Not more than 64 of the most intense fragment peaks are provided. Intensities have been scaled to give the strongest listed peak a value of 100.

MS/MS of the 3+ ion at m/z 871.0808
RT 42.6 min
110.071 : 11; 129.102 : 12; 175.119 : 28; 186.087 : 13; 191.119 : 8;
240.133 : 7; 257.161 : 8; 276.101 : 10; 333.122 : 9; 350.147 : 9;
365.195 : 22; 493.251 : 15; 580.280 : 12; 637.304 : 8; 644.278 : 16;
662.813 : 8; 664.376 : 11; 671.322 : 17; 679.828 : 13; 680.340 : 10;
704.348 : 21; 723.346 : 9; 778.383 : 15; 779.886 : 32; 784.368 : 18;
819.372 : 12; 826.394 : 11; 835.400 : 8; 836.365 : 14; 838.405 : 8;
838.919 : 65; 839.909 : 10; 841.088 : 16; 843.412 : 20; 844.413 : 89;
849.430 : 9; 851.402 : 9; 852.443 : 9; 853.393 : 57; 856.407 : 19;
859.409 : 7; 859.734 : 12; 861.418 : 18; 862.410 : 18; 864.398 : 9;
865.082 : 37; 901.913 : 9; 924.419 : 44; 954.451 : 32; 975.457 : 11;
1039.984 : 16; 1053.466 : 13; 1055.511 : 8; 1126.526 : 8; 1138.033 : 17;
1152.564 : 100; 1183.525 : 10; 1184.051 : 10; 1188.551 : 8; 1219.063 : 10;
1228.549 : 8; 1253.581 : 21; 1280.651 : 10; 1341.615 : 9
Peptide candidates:
  AFTGREFDELSPSAQRDAC(cam)LNAR (confidence 99%)
Mods: carbamidomethylation on C19
Chemical formula: C109H171N35O38S
Theoretical neutral mass: 2610.2245 Da
Share of listed intensity explained: 43%
Bond coverage: 12 of 22
Protein's organism: Mus musculus
Neutral mass: 2610.221 Da
Assigned peaks: 175.119 -> y1, 186.087 -> int. NA, 191.119 -> a2, 671.322 -> y12-NH3^2+, 679.828 -> y12^2+, 704.348 -> y6, 723.346 -> y13^2+, 779.886 -> y14^2+, 819.372 -> y7, 835.400 -> y15-H2O^2+, 844.413 -> y15^2+, 865.082 -> precursor-H2O^3+, 901.913 -> y16^2+, 924.419 -> b8, 954.451 -> b17^2+, 975.457 -> y17^2+, 1039.984 -> y18^2+, 1053.466 -> b9, 1126.526 -> b20^2+, 1138.033 -> y20-NH3^2+, 1183.525 -> b21^2+, 1188.551 -> y21-NH3^2+, 1219.063 -> b22^2+, 1253.581 -> b11, 1341.615 -> y12-NH3

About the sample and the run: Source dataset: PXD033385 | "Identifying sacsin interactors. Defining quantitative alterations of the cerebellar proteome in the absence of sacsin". Species in the dataset: Homo sapiens and Mus musculus. Conditions of this sample: strain: C57BL/6; material: cerebellum; genotype: Sacs knockout; extract: whole tissue lysate (8 M urea); method: Orbitrap Exploris 480. The protein sample was treated with trypsin for digestion. Fragmentation type: HCD.